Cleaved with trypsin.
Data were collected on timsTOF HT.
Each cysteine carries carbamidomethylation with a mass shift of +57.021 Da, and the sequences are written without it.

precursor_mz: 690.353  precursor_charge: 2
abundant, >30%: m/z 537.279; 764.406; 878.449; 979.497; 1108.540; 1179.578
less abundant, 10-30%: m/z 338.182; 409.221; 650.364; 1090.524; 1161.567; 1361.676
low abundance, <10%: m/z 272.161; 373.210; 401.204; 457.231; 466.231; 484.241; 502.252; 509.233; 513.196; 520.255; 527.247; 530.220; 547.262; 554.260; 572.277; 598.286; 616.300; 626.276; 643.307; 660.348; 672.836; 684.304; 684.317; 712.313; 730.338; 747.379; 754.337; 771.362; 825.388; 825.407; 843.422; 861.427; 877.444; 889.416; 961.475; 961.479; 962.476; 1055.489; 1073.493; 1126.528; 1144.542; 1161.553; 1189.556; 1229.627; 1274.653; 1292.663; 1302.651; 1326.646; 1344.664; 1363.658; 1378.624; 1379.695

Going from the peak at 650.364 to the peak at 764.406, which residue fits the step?
The spacing comes out at 114.042. That corresponds to asparagine (N), residue mass 114.043.

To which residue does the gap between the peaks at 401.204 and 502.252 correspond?
The gap is 101.048, which matches threonine (T), residue mass 101.048.

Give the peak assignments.
272.161,b3
338.182,y2
373.210,a4
401.204,b4
409.221,y3
484.241,b5-H2O
502.252,b5
520.255,y4-NH3
537.279,y4
598.286,b6-H2O
616.300,b6
650.364,y5
730.338,b7
747.379,y6-NH3
764.406,y6
825.407,b8-H2O
843.422,b8
861.427,y7-NH3
878.449,y7
961.479,y8-H2O
962.476,y8-NH3
979.497,y8
1090.524,y9-H2O
1108.540,y9
1161.567,y10-H2O
1179.578,y10
1274.653,y11-H2O
1292.663,y11
1379.695,precursor

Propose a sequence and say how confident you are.
* SLAQ(deam)TNNIQAYR: almost certain

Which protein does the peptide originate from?
Uncharacterized protein (D1632_05015, A0A3M7LFK6), residues 478 to 489; number of other genes with the same peptide: 1.

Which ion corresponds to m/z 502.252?
m/z 502.252 represents b5, namely the first 5 residues (SLAQT), charge 1+.